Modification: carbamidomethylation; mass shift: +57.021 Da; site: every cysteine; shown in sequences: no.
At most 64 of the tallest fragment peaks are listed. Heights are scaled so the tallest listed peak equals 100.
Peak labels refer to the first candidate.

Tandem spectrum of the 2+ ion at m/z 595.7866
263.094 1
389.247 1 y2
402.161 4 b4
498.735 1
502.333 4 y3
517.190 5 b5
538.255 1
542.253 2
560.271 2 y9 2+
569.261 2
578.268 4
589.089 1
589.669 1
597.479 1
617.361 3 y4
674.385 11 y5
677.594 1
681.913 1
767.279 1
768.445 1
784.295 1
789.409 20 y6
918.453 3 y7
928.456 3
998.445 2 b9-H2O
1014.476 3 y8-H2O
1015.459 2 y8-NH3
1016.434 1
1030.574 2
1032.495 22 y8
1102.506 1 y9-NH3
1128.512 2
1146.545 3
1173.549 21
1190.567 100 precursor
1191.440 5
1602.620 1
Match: ASNEDGDIK(hib)R
Match probability: 90%
Chemical formula: C47H79N15O21
Theoretical neutral mass: 1189.5575 Da
Mass error: +1.0 ppm
Bonds covered: 8 of 9
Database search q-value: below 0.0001
Measured neutral mass: 1189.559 Da
Residues whose order the peaks leave open: K9-R10

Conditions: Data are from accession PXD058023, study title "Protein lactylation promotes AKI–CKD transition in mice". The specimen is from Mus musculus. Recorded for this sample: material: kidney. The peptides result from digestion with trypsin. Instrument = timsTOF Pro. Processing: isotope clusters collapsed and converted to charge 1; other peaks left as measured.